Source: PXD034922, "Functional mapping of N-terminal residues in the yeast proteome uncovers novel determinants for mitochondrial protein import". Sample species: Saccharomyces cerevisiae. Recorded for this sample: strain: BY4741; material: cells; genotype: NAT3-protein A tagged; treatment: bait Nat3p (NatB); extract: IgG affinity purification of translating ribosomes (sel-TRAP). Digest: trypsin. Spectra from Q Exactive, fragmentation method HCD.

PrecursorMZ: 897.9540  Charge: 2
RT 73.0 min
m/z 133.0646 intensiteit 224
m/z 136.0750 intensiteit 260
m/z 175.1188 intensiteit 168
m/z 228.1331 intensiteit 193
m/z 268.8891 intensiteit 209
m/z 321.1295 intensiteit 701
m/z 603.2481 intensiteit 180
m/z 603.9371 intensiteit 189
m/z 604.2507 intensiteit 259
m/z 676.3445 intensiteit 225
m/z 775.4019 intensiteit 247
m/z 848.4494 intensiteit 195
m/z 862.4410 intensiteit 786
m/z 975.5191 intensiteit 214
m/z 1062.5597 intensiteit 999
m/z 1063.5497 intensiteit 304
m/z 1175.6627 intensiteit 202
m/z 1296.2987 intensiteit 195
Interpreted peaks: 136.0750 Imm-Y; 175.1188 y1; 228.1331 b3; 603.2481 b6-NH3; 676.3445 y6; 775.4019 y7; 862.4410 y8; 975.5191 y9; 1062.5597 y10
Shortlist: {"GGIYNDLSLSVGEALMR": "confident"}
Modified residues: none | Chemical formula: C77H127N21O26S | Matched intensity: 57% | Organism: Saccharomyces cerevisiae | Measured neutral mass: 1793.893 Da